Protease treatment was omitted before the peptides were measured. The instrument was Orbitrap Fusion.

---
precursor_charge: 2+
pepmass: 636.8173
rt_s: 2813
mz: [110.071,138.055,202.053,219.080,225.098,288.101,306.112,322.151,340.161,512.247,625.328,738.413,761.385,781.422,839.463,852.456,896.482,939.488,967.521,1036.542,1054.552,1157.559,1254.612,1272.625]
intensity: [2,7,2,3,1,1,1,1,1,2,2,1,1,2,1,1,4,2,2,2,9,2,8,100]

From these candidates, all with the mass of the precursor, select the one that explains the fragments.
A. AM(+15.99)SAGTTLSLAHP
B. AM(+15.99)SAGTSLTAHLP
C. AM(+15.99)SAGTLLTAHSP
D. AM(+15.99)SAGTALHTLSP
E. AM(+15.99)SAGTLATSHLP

Best fit: C
b and y ions matched in the spectrum: 8 for A, 8 for B, 12 for C, 8 for D and 9 for E.

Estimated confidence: near certain
Annotation: [(340.161, "y3"), (512.247, "y5"), (625.328, "y6"), (738.413, "y7"), (839.463, "y8"), (896.482, "y9"), (967.521, "y10"), (1054.552, "y11"), (219.080, "b2"), (306.112, "b3"), (761.385, "b8"), (1157.559, "b12"), (322.151, "y3-H2O"), (1036.542, "y11-H2O"), (288.101, "b3-H2O"), (1272.625, "parent"), (110.071, "imm H")]